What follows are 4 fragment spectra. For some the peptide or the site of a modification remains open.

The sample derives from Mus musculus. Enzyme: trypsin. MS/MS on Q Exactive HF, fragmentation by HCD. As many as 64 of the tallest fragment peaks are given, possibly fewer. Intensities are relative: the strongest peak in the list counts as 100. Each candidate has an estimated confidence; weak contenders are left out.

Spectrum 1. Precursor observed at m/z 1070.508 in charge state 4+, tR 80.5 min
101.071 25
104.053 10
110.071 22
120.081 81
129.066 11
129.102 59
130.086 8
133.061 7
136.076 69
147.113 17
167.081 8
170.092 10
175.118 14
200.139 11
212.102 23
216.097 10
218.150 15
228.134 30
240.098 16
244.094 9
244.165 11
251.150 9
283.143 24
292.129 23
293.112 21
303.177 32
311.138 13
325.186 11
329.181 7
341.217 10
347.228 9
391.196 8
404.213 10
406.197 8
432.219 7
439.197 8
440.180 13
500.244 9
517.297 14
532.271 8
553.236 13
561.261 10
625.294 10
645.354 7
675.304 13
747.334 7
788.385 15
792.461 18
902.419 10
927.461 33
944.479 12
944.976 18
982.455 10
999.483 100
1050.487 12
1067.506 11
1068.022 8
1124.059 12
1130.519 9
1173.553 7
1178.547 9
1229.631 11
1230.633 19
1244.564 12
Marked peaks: 101.07 is imm Q | 104.05 is imm M | 120.08 is imm F | 136.08 is imm Y | 175.12 is y1 | 303.18 is y2 | 325.19 is PNL internal | 341.22 is ILN internal | 406.20 is YEI internal | 432.22 is y3 | 440.18 is FYE internal | 500.24 is y8^2 | 561.26 is y4 | 675.30 is y5 | 788.39 is y6 | 982.46 is y8-17 | 999.48 is y8 | 1130.52 is y9 | 1244.56 is y10
Candidate: KLNESQAPKADNNFNKEQQNAFYEILNMPNLNEEQR, 0.90
Modifications: none; Bond coverage: 9 of 35; Observed mass: 4278.003 Da; Order not fixed by the main ion series: K1-L26, P29-N30

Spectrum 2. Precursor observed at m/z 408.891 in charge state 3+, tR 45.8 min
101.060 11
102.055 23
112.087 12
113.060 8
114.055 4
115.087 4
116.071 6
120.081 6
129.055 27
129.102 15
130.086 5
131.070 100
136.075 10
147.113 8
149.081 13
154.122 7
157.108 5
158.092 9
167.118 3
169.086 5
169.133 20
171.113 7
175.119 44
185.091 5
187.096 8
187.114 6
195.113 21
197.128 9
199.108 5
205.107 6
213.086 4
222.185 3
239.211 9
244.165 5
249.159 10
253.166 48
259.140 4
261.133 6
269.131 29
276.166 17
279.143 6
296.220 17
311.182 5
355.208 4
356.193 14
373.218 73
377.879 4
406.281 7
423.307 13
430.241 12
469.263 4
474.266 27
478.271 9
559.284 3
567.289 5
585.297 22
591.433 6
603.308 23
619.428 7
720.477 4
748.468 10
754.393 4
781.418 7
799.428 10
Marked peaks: 102.06 is imm E | 112.09 is imm R-17 | 120.08 is imm F | 136.08 is imm Y | 157.11 is y1-18 | 158.09 is y1-17 | 175.12 is y1 | 187.11 is y3^2 | 249.16 is a2 | 276.17 is y2 | 355.21 is y3-18 | 356.19 is y3-17 | 373.22 is y3 | 474.27 is y4
Candidate: YIFVEVTPTR, 0.80; else YIFVVETPTR, 0.10
Two adjacent residues could be the other way round.
Observed mass: 1223.651 Da

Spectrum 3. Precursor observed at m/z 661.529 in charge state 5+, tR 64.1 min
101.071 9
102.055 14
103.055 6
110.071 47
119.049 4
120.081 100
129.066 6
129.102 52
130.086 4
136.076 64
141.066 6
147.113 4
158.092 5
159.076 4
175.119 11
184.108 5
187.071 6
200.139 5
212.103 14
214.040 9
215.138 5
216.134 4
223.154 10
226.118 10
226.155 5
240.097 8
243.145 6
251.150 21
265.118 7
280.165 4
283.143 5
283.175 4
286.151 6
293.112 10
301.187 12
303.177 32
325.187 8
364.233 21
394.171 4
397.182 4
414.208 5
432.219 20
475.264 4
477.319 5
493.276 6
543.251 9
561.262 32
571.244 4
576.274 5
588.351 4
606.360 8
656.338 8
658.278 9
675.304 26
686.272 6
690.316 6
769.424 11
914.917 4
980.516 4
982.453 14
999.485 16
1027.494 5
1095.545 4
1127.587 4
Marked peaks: 101.07 is imm Q | 102.06 is imm E | 110.07 is imm H | 120.08 is imm F | 136.08 is imm Y | 158.09 is y1-17 | 159.08 is a2 | 175.12 is y1 | 184.11 is PN-28 internal | 187.07 is b2 | 212.10 is PN internal | 223.15 is LH-28 internal | 243.15 is NK internal | 251.15 is LH internal | 265.12 is YE-28 internal | 286.15 is y2-17 | 293.11 is YE internal | 303.18 is y2 | 325.19 is LPN internal | 364.23 is ILH internal | 414.21 is y3-18 | 432.22 is y3 | 477.32 is ILHL internal | 493.28 is EILH internal | 543.25 is y4-18 | 561.26 is y4 | 576.27 is b5 | 658.28 is y5-17 | 675.30 is y5 | 690.32 is b6 | 982.45 is y8-17 | 999.49 is y8 | 1027.49 is b17^2 | 1095.55 is y9-17
Candidate: ADNKFNKEQQNAFYEILHLPNLNEEQR as its M+1 isotope, 0.90
Modifications: none; Bond coverage: 10 of 26; Observed mass: 3302.609 Da (M+1 peak); Order not fixed by the main ion series: A1-D2, N3-F5, K7-L17, H18-L19, P20-L22

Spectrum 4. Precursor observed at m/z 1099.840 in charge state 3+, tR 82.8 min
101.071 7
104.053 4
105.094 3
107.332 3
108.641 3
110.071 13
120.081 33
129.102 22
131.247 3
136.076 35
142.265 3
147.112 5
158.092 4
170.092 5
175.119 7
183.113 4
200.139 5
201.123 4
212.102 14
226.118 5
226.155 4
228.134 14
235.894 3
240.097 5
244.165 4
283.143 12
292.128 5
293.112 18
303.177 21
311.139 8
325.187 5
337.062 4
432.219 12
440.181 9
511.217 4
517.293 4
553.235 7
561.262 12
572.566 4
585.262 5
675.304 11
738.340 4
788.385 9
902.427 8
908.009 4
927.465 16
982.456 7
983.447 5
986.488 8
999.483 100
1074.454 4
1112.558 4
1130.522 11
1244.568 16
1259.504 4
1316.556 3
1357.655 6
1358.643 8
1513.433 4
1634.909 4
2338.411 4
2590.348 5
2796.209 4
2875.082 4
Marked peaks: 101.07 is imm Q | 104.05 is imm M | 120.08 is imm F | 136.08 is imm Y | 158.09 is y1-17 | 175.12 is y1 | 200.14 is LN-28 internal | 212.10 is PN internal | 228.13 is LN internal | 283.14 is FY-28 internal | 293.11 is YE internal | 303.18 is y2 | 311.14 is FY internal | 325.19 is PNL internal | 432.22 is y3 | 440.18 is FYE internal | 511.22 is AFYE internal | 561.26 is y4 | 675.30 is y5 | 788.39 is y6 | 902.43 is y7 | 982.46 is y8-17 | 999.48 is y8 | 1130.52 is y9 | 1244.57 is y10 | 1357.66 is y11
Candidate: ADNNFNK[+14.0157]EQQNAFYEILNMPNLNEEQR, 0.85
Modifications: methylation on K7; Bond coverage: 11 of 26; Observed mass: 3296.498 Da; Order not fixed by the main ion series: A1-I16